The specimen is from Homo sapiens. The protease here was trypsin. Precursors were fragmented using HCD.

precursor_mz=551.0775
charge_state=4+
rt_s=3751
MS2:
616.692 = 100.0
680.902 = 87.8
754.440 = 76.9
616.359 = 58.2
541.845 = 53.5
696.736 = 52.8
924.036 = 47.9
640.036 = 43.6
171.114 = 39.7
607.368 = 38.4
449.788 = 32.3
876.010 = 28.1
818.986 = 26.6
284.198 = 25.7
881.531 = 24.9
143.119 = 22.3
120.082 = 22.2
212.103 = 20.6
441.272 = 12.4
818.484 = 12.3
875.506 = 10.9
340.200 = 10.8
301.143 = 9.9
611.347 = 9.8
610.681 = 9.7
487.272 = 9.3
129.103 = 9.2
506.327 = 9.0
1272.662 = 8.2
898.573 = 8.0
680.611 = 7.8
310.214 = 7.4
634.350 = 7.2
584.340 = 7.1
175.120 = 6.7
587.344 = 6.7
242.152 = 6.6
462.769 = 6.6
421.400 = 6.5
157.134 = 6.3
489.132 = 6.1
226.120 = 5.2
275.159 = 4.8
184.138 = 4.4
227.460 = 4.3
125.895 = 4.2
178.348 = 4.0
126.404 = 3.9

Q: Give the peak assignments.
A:
175.120  y1+
898.573  y7+
449.788  y7++
506.327  y8++
541.845  y9++
607.368  y10++
680.902  y11++
754.440  y12++
818.484  y13++
875.506  y14++
924.036  y15++
616.359  y15+++
640.036  y16+++
696.736  y18+++
171.114  b2+
284.198  b3+
881.531  y7-NH3+
441.272  y7-NH3++
143.119  a2+
212.103  int. PN
242.152  int. GLA
340.200  int. PNK
120.082  immonium F
616.692  y15+++ iso1

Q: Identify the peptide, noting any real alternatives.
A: LGLAPNKFFMAIPFIRPLR (firm)

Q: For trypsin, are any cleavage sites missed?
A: n = 1; after K7.